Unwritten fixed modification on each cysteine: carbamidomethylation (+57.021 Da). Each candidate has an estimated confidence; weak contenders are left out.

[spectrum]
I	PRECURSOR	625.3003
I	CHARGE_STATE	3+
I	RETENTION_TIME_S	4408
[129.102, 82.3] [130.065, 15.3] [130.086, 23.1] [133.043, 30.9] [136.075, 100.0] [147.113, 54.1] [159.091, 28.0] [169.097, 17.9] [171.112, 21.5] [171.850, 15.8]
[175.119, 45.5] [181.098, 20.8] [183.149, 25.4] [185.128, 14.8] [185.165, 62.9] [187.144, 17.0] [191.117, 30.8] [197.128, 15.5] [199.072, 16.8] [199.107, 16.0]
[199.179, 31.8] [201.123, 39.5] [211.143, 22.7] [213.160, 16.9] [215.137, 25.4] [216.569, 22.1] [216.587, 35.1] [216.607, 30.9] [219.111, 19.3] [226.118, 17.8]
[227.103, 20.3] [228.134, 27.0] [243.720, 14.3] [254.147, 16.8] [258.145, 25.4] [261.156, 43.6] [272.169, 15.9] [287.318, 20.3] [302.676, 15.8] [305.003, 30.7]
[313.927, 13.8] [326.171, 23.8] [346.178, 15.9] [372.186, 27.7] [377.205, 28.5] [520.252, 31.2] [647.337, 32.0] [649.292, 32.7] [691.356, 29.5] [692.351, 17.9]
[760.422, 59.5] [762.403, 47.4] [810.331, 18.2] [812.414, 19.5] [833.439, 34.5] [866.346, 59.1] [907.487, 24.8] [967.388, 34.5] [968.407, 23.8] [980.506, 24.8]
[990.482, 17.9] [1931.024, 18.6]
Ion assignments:
y1 +K: 147.113
y2 +N: 261.156
y4 +MQ: 520.252
y5 +E: 649.292
y7 +GC: 866.346
y8 +T: 967.388
b2 +KE: 258.145
b5 +LFE: 647.337
b6 +I: 760.422
b7 +F: 907.487
y1-H2O: 129.102
y1-NH3: 130.086
y3-NH3: 372.186
immonium C(cam): 133.043
First choice: KELFEIFTGCEMQNK
Reliability: secure
Modifications: only the fixed ones
Monoisotopic mass: 1872.8750 Da
Error: +2.2 ppm
Share of listed intensity explained: 31%
Cleavages seen: 9 of 14
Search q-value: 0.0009
Precursor neutral mass: 1872.879 Da
Stretches of unproven order: K1-E2, L3-E5, G9-C10, M12-Q13

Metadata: Digest: trypsin. Instrument: Q Exactive HF-X; fragmentation: HCD.